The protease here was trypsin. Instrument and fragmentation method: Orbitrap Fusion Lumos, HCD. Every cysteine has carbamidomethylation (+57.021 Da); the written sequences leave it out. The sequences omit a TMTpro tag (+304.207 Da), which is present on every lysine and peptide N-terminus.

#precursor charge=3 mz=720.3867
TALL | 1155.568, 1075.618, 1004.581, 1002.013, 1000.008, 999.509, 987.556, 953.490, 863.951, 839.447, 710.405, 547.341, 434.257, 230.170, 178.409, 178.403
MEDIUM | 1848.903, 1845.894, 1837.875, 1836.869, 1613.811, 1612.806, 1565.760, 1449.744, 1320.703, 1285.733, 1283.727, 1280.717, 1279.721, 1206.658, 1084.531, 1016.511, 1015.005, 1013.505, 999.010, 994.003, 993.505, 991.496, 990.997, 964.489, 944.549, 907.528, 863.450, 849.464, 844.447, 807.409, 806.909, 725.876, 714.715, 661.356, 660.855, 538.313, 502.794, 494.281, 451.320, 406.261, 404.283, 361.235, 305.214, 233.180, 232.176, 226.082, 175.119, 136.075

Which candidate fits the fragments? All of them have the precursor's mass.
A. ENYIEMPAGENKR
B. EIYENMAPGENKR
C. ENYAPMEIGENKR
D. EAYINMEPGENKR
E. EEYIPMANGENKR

B fits best. Looking at matched b and y ions, we get 10 for A, 21 for B, 6 for C, 8 for D and 8 for E.

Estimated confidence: confident
Identified fragments:
* 175.119 = y1
* 361.235 = y3++
* 907.528 = y5
* 1004.581 = y6
* 502.794 = y6++
* 1075.618 = y7
* 538.313 = y7++
* 1206.658 = y8
* 1320.703 = y9
* 660.855 = y9++
* 1449.744 = y10
* 1612.806 = y11
* 806.909 = y11++
* 863.450 = y12++
* 434.257 = b1
* 547.341 = b2
* 710.405 = b3
* 839.447 = b4
* 953.490 = b5
* 1084.531 = b6
* 1155.568 = b7
* 987.556 = y6-NH3
* 494.281 = y6-NH3++
* 406.261 = a1
* 714.715 = parent-NH3+++
* 136.075 = Y immonium
* 305.214 = whole tag
* 661.356 = y9++ iso1
* 807.409 = y11++ iso1
* 1613.811 = y11 iso1